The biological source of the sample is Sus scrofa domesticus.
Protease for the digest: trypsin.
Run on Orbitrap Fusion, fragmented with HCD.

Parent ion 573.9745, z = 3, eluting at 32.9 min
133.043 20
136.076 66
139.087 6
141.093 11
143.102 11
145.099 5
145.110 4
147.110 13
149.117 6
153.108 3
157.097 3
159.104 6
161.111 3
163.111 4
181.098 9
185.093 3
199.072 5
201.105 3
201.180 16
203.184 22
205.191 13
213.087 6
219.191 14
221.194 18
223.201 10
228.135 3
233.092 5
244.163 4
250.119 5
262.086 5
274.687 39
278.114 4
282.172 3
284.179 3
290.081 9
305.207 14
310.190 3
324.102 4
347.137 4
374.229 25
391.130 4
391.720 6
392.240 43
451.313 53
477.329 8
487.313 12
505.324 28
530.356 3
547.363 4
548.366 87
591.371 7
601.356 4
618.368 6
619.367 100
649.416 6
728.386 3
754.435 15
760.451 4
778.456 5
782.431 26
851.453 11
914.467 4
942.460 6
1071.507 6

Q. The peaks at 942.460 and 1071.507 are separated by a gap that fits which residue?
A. The residue matching the gap of 129.047 is glutamate (E), residue mass 129.043.

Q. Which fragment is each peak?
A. y1 +K(+304.21) = 451.313, y2 +P = 548.366, y2 2+ = 274.687, y3 +T = 649.416, y4 +E = 778.456, b1 +(+304.21)-S = 392.240, b2 +I = 505.324, b3 +N = 619.367, b4 +Y = 782.431, b5 +C(+57.02) = 942.460, b6 +E = 1071.507, y2-H2O = 530.356, y4-H2O = 760.451, b2-H2O = 487.313, b3-H2O = 601.356, a2 = 477.329, a3 = 591.371, a4 = 754.435, a5 = 914.467, IN internal = 228.135, NY-CO internal = 250.119, C(+57.02)E-CO internal = 262.086, NY internal = 278.114, C(+57.02)E internal = 290.081, YC(+57.02) internal = 324.102, C(cam) immonium = 133.043, Y immonium = 136.076

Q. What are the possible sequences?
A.
- (+304.21)-SINYC(+57.02)ETPK(+304.21) | firm, 99%

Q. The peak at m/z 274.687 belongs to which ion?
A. The peak at m/z 274.687 comes from y2 2+, that is, the last 2 residues (PK), charge 2+.

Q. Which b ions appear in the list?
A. b1, b2, b3, b4, b5 and b6.

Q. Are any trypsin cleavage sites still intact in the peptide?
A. Missed sites: 0.

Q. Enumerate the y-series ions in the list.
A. y1, y2, y3 and y4.